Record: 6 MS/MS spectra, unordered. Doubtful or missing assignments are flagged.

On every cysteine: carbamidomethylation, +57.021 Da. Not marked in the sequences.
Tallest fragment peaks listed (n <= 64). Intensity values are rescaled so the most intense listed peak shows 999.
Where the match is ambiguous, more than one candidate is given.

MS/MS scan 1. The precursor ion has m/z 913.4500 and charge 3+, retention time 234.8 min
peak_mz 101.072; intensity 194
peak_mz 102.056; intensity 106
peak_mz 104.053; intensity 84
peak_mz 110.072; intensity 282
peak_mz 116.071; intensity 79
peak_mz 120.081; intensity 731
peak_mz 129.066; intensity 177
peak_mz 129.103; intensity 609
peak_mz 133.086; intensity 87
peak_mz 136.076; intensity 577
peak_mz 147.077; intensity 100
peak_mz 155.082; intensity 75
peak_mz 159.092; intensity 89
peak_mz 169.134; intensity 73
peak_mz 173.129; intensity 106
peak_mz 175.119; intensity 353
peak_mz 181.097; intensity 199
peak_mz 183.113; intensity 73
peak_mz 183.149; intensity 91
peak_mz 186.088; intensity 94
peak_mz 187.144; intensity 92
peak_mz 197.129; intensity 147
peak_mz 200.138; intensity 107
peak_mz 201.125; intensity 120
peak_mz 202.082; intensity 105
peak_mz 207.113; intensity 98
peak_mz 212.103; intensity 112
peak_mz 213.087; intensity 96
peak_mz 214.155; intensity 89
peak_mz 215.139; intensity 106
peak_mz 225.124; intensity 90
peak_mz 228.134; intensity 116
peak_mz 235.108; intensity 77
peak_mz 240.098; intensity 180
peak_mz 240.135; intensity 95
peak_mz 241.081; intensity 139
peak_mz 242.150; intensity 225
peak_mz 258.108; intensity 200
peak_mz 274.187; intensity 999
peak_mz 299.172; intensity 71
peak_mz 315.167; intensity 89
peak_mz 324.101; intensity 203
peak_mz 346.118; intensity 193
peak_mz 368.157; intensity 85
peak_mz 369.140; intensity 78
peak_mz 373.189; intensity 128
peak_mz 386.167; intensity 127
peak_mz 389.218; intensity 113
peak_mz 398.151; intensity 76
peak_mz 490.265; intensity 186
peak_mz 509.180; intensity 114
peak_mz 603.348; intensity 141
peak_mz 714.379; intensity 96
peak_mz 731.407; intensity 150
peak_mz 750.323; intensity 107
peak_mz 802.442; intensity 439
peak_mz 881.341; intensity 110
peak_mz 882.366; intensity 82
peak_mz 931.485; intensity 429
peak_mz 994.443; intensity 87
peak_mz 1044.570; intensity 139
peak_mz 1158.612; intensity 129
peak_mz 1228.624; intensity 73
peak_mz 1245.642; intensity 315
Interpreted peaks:
274.187,y2
136.076,imm. Y
802.442,y7
931.485,y8
175.119,y1
1245.642,y11
242.150,int(QL)
324.101,b2
258.108,int(QE)
101.072,imm. Q
346.118,int(CGQ)
490.265,y4
240.098,int(QE-H2O)
731.407,y6
197.129,int(IT-H2O)
603.348,y5
1044.570,y9
1158.612,y10
373.189,int(LQM)
386.167,int(QEQ)
201.125,int(IS)
228.134,int(NL)
509.180,b4
389.218,y3
200.138,int(NL-CO)
750.323,b6
215.139,int(IT)
173.129,int(IS-CO)
102.056,imm. E
202.082,int(SN)
714.379,y6-NH3
186.088,int(GQ)
187.144,int(IT-CO)
214.155,int(QL-CO)
315.167,int(ISN)
994.443,b8
368.157,int(QEQ-H2O)
104.053,imm. M
1228.624,y11-NH3
183.113,int(IS-H2O)
299.172,int(GQL)
ID: YCGQLQMIQEQISNLEAQITDVR picked at isotope +1 (90%)
Elemental formula: C115H189N33O40S2; Theoretical neutral mass: 2736.3211 Da; Taxon: Homo sapiens; Order taken from the database: Y1-C2, G3-Q4, L5-Q6, M7-I8, Q9-I12

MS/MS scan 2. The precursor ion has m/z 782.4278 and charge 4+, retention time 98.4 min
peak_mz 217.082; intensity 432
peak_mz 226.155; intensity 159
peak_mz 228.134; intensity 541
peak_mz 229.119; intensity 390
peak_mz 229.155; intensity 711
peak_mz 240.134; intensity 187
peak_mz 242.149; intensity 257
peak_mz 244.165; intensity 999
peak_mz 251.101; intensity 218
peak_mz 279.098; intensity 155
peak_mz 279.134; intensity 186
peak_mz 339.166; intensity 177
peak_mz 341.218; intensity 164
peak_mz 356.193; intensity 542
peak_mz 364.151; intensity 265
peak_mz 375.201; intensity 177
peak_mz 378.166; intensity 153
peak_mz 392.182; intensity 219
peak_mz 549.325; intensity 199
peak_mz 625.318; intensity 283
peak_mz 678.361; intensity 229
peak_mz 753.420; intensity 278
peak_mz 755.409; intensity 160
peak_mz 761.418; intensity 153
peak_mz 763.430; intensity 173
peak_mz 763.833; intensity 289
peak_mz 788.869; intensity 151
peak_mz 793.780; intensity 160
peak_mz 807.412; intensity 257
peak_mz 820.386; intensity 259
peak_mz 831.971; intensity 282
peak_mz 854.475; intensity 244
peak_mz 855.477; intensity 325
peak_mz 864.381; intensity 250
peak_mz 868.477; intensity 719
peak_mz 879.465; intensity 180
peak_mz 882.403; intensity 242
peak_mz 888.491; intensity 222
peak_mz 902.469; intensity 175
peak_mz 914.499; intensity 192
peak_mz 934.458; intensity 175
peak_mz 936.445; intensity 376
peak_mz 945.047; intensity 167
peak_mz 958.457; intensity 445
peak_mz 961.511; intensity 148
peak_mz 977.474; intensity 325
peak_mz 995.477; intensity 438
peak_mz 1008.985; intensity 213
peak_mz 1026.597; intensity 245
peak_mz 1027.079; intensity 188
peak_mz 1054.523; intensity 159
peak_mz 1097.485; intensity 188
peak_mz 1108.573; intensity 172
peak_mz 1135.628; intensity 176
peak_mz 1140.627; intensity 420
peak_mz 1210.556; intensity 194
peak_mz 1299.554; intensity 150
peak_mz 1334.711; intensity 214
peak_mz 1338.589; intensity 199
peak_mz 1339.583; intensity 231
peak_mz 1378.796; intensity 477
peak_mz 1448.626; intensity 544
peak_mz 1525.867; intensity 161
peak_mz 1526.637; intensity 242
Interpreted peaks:
244.165,y2
868.477,y8
356.193,b3
228.134,b2
1378.796,y13
1140.627,y20^2+
625.318,int(PGEEVI)
831.971,y15^2+
753.420,b19^3+
1026.597,y18^2+
888.491,y16^2+
392.182,int(LDY)
339.166,b3-NH3
763.430,y14^2+
945.047,y17^2+
1525.867,y14
793.780,y21^3+
226.155,y2-H2O
378.166,int(DYV)
961.511,b25^3+
ID: NLQLDYVDLYLIHFPVSVKPGEEVIPK picked at isotope +1 (90%)
Elemental formula: C148H229N33O41; Theoretical neutral mass: 3124.6849 Da; Order taken from the database: N1-L2, L4-Y6, D8-L9, P15-K19, P20-I25, P26-K27

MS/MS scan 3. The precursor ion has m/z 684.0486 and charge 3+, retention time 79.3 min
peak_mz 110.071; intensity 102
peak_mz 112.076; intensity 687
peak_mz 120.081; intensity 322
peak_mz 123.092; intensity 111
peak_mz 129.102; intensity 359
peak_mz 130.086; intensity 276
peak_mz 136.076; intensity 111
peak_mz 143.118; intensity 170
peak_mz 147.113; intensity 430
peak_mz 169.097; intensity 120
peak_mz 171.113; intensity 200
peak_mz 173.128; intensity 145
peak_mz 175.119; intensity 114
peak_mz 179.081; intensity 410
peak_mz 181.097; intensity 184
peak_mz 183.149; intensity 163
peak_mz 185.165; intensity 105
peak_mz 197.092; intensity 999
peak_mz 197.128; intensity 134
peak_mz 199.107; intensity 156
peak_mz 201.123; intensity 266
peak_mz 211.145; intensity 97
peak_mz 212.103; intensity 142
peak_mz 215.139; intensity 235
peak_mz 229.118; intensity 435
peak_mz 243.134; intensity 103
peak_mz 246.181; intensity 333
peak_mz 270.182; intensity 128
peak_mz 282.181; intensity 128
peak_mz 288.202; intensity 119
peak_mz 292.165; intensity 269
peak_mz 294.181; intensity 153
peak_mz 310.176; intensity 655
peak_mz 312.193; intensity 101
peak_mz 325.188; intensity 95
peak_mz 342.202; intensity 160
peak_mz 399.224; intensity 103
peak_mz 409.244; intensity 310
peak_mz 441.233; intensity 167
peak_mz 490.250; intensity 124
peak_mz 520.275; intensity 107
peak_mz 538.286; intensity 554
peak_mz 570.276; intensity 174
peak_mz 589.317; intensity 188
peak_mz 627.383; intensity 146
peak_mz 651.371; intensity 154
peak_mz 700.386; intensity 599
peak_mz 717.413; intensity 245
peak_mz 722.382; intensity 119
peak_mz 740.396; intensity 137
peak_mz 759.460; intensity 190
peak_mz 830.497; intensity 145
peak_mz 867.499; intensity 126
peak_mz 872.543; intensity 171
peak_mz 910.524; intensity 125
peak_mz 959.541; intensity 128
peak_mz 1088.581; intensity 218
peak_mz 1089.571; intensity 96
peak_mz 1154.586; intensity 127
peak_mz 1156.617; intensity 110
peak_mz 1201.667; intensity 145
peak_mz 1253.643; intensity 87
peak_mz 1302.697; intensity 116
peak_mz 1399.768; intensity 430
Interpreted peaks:
197.092,b2
112.076,a1
310.176,b3
700.386,y12^2+
538.286,b5
229.118,int(VE)
1399.768,y12
147.113,y1
179.081,b2-H2O
129.102,y1-H2O
246.181,y2
409.244,b4
130.086,y1-NH3
292.165,b3-H2O
201.123,int(VE-CO)
717.413,y6
215.139,int(TL)
1088.581,y9
171.113,int(GI)
589.317,y5
181.097,int(PT-H2O)
570.276,int(PTLEE)
143.118,int(GI-CO)
441.233,int(ELPT)
183.149,int(LP-CO)
342.202,int(IVE)
199.107,int(PT)
651.371,b6
294.181,int(LPT-H2O)
1201.667,y10
830.497,y7
197.128,int(TL-H2O)
959.541,y8
270.182,int(GIV)
282.181,a3
490.250,y4
169.097,a2
520.275,b5-H2O
399.224,int(GIVE)
243.134,int(EL)
312.193,int(LPT)
211.145,int(LP)
ID: [+42.0106]-PGIVELPTLEELKVDEVK (99%)
Elemental formula: C93H156N20O31; Theoretical neutral mass: 2049.1245 Da; Taxon: Homo sapiens; Order taken from the database: P1-G2, P7-T8, D15-E16

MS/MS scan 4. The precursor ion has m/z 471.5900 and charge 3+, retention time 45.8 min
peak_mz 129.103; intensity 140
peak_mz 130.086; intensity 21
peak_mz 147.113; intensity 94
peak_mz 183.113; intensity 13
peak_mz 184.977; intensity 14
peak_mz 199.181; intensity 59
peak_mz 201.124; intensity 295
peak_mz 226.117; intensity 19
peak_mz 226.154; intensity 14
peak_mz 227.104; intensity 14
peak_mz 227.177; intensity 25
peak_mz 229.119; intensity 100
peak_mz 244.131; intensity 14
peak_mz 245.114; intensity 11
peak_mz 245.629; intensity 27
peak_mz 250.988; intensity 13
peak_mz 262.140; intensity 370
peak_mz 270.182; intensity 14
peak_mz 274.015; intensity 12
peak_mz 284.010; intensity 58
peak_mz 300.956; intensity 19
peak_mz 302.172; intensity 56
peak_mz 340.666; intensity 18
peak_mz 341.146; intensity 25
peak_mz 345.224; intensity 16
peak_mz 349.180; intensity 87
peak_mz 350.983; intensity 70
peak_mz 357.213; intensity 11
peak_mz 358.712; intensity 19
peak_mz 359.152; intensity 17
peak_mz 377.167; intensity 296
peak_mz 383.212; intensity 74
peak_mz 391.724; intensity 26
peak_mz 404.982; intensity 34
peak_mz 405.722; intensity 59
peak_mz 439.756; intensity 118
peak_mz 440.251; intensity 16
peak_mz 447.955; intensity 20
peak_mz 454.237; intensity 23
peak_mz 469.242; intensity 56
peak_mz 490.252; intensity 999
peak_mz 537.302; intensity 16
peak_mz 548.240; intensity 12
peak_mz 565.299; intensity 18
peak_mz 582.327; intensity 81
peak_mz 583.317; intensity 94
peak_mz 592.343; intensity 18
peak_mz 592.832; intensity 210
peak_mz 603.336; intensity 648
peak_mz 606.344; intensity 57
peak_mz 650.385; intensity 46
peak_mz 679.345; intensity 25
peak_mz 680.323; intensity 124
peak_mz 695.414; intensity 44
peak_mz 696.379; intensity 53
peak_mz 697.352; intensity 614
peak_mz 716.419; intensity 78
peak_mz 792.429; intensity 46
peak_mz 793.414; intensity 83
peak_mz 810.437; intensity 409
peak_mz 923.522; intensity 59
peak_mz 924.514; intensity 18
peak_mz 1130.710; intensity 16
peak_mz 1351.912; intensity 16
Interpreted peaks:
490.252,y4
603.336,y5
697.352,b6
810.437,b7
262.140,y2
377.167,y3
201.124,a2
592.832,y10^2+
129.103,y1-H2O
680.323,b6-NH3
229.119,b2
147.113,y1
349.180,b6^2+
793.414,b7-NH3
582.327,b5
716.419,y6
405.722,b7^2+
199.181,int(LL-CO)
923.522,b8
302.172,y5^2+
469.242,int(KPQN[+0.9840])
792.429,b7-H2O
245.629,y4^2+
341.146,int(PQN[+0.9840])
227.177,int(LL)
679.345,b6-H2O
130.086,y1-NH3
226.117,int(PQ)
358.712,y6^2+
340.666,b6-NH3^2+
565.299,b5-NH3
359.152,y3-H2O
226.154,int(KP)
244.131,y2-H2O
357.213,b3
245.114,y2-NH3
ID: DLKPQN[+0.9840]LLIDDK (50%); alternatively DLKPQ[+0.9840]NLLIDDK (40%)
Taxon: Homo sapiens

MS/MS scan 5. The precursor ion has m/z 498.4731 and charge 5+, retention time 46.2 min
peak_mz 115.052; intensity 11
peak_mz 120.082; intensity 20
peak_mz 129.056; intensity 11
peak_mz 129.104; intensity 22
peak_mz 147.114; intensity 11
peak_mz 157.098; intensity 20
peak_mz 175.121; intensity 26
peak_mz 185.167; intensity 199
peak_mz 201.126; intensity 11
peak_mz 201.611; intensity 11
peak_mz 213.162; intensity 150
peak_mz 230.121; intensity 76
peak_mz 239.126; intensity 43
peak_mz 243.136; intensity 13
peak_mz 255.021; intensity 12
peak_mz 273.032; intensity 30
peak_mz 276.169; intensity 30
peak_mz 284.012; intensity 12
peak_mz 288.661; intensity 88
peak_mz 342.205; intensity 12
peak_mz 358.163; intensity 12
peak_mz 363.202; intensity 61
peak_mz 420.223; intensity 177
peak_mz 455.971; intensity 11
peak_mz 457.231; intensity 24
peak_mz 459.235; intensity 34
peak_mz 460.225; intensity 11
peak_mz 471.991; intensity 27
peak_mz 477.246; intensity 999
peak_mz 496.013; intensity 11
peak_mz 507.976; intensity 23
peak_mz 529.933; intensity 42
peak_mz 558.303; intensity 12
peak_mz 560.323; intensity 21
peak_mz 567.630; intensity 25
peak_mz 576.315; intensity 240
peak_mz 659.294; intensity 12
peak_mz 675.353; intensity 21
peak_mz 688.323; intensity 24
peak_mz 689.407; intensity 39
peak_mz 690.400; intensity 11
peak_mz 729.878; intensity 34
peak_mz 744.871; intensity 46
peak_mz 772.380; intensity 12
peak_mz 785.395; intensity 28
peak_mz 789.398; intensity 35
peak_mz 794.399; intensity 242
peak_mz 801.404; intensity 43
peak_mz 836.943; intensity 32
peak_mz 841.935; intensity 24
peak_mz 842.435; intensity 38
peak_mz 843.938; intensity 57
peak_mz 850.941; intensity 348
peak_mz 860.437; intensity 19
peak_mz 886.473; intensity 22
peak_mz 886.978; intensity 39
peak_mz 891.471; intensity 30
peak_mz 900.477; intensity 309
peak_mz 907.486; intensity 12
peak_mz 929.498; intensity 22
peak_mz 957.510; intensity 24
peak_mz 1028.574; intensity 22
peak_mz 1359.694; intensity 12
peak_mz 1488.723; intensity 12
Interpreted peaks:
477.246,y5
850.941,b15^2+
900.477,b8
794.399,b14^2+
576.315,y6
185.167,a2
420.223,y4
213.162,b2
288.661,y6^2+
230.121,y5-H2O^2+
363.202,y3
239.126,y5^2+
529.933,b14^3+
689.407,y7
842.435,b15-NH3^2+
459.235,y5-H2O
729.878,b13^2+
891.471,b16-H2O^2+
276.169,y2
785.395,b14-H2O^2+
175.121,y1
567.630,b15^3+
841.935,b15-H2O^2+
457.231,b4
129.104,int(VG-CO)
1028.574,b9
157.098,int(VG)
243.136,int(LE)
659.294,b6
558.303,b10^2+
342.205,b3
358.163,int(LED)
772.380,b7
115.052,int(GG)
201.611,y4-H2O^2+
ID: VLEDSDLKKSDIDEIVLVGGSTR (99%)
Elemental formula: C106H182N28O40; Theoretical neutral mass: 2487.3068 Da; Taxon: Homo sapiens; Order taken from the database: V1-L2, S5-D6, D11-D13

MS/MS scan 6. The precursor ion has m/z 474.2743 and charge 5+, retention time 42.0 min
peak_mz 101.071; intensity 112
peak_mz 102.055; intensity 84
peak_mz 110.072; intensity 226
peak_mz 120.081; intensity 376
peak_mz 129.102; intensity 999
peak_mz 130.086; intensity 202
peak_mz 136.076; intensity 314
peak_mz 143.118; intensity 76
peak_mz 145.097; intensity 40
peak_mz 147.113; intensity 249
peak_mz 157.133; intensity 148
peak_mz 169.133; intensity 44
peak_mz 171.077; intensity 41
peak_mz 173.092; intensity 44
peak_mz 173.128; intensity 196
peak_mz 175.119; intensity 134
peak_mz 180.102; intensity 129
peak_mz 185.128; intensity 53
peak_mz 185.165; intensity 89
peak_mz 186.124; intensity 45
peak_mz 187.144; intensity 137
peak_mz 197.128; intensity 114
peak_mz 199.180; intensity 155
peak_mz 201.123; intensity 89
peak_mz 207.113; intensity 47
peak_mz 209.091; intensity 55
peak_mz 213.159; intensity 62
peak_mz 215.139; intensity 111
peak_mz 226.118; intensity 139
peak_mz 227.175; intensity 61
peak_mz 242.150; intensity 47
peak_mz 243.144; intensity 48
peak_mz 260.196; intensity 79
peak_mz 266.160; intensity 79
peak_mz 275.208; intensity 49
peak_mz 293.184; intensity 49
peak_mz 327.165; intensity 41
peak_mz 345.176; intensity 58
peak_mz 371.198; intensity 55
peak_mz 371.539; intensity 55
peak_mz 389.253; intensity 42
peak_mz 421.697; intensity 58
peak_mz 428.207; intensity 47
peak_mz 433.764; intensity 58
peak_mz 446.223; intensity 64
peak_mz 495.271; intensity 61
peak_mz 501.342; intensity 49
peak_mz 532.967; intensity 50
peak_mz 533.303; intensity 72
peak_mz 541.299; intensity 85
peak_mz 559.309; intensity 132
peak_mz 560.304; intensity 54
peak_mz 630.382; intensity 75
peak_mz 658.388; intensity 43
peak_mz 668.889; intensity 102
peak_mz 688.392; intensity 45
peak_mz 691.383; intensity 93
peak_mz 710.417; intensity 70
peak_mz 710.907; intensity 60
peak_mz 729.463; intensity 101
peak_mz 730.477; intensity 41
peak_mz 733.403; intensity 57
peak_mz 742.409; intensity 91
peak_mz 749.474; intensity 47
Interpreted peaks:
129.102,y1-H2O
147.113,y1
110.072,imm. H
130.086,y1-NH3
559.309,b5
668.889,y13^2+
729.463,y7
742.409,y14^2+
541.299,b5-H2O
102.055,imm. E
533.303,y15^3+ isotope
446.223,b4
495.271,y14^3+
433.764,y8^2+
345.176,b3
733.403,y14-H2O^2+
532.967,y15^3+
275.208,y2
428.207,b4-H2O
173.092,b3^2+
389.253,y3
327.165,b3-H2O
ID: TDKTLVLLM[+15.9949]GKEGVHGGLINKK (99%)
Elemental formula: C104H183N29O31S; Theoretical neutral mass: 2366.3356 Da; Taxon: Homo sapiens; Order taken from the database: T1-K3, V6-L7, G10-V14, G16-I19

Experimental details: Organism of origin: Homo sapiens. Proteolytic enzyme: trypsin. Dissociation method: HCD.